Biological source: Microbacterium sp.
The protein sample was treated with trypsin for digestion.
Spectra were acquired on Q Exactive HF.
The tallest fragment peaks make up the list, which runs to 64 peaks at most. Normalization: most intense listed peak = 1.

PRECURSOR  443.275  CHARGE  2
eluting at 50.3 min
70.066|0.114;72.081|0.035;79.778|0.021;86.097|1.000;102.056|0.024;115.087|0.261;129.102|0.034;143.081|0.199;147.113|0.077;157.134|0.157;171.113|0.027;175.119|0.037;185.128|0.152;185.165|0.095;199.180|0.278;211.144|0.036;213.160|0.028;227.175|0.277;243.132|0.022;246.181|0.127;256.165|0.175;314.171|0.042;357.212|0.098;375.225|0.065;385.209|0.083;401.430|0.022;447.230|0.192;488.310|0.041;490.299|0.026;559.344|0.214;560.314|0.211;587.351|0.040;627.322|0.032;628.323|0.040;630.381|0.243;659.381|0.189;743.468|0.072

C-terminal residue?
K (lysine).

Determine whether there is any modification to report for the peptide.
None.

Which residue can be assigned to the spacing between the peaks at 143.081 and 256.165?
The distance between the peaks is 113.084, which fits the residue mass of leucine or isoleucine (L/I), 113.084.

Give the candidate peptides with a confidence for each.
AALAAIEVK
How sure: 0.85
Runners-up: AALAALEVK (confidence 0.15)

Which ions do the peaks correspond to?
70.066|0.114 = n/a;72.081|0.035 = imm. V;79.778|0.021 = n/a;86.097|1.000 = imm. L/I;102.056|0.024 = imm. E;115.087|0.261 = a2;129.102|0.034 = y1-18;143.081|0.199 = b2;147.113|0.077 = y1;157.134|0.157 = int(AL-28);171.113|0.027 = n/a;175.119|0.037 = n/a;185.128|0.152 = int(AL);185.165|0.095 = n/a;199.180|0.278 = n/a;211.144|0.036 = n/a;213.160|0.028 = n/a;227.175|0.277 = n/a;243.132|0.022 = int(IE);246.181|0.127 = y2;256.165|0.175 = b3;314.171|0.042 = int(AIE);357.212|0.098 = y3-18;375.225|0.065 = y3;385.209|0.083 = int(AAIE);401.430|0.022 = n/a;447.230|0.192 = n/a;488.310|0.041 = y4;490.299|0.026 = n/a;559.344|0.214 = y5;560.314|0.211 = n/a;587.351|0.040 = n/a;627.322|0.032 = n/a;628.323|0.040 = n/a;630.381|0.243 = y6;659.381|0.189 = n/a;743.468|0.072 = y7

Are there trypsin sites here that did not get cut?
Zero missed sites.

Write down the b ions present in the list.
b2 and b3.

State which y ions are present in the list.
y1, y2, y3, y4, y5, y6 and y7.

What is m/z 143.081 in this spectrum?
The peak at m/z 143.081 is assigned to b2, which represents the first 2 residues (AA), charge 1+.